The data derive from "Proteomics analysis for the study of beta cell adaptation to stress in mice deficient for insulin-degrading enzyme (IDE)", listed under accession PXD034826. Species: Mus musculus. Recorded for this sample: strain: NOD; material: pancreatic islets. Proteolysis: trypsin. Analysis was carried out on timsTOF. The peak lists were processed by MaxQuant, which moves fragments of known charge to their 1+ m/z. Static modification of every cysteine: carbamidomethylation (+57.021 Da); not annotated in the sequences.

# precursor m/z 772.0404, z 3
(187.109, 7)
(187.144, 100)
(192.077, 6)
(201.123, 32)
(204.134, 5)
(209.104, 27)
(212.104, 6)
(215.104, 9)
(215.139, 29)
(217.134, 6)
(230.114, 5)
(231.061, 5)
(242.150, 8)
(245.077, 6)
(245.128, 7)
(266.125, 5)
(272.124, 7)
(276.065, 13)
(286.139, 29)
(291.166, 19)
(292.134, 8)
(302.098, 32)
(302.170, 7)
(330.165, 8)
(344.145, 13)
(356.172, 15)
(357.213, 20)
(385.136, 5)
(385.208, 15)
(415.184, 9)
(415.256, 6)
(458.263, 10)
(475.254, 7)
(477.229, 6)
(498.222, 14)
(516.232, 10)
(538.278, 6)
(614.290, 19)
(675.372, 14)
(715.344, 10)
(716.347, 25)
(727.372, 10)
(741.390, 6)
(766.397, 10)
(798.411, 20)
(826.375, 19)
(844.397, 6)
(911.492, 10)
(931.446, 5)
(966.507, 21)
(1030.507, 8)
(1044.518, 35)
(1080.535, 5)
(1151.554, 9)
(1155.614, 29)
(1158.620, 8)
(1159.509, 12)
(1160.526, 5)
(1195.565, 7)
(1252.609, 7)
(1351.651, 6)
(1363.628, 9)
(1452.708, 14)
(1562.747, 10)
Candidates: unidentified